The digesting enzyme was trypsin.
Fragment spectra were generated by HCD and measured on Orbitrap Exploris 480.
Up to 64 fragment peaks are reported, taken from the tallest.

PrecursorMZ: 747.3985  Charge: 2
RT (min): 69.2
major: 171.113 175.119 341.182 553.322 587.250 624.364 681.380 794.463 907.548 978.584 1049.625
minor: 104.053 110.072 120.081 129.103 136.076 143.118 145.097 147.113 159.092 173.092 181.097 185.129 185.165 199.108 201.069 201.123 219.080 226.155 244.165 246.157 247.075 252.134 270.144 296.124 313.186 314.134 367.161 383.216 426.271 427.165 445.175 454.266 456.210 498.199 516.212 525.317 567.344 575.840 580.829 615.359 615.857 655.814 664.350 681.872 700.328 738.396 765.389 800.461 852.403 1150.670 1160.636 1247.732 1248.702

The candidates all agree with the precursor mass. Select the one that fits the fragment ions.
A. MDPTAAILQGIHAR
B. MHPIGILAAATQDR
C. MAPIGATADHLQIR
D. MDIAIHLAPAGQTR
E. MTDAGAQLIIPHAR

Answer: A
How many b and y ions does each candidate match? 20 for A, 2 for B, 2 for C, 5 for D and 4 for E.

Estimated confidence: very high
Labelled peaks:
  104.053 immonium M
  110.072 immonium H
  143.118 int(GI-28)
  145.097 int(TA-28)
  171.113 int(GI)
  173.092 int(TA)
  175.119 y1
  181.097 int(PT-18)
  185.129 int(AI)
  199.108 int(PT)
  219.080 a2
  246.157 y2
  247.075 b2
  252.134 int(PTA-18)
  270.144 int(PTA)
  296.124 int(DPT-18)
  314.134 int(DPT)
  341.182 int(PTAA)
  383.216 y3
  426.271 int(AILQ)
  427.165 b4-18
  445.175 b4
  454.266 int(PTAAI)
  498.199 b5-18
  516.212 b5
  525.317 y10(2+)
  553.322 y5
  575.840 y11(2+)
  587.250 b6
  615.359 y12-18(2+)
  615.857 y12-17(2+)
  624.364 y12(2+)
  664.350 y6-17
  681.380 y6
  681.872 y13(2+)
  700.328 b7
  738.396 precursor-18(2+)
  794.463 y7
  907.548 y8
  978.584 y9
  1049.625 y10
  1150.670 y11
  1247.732 y12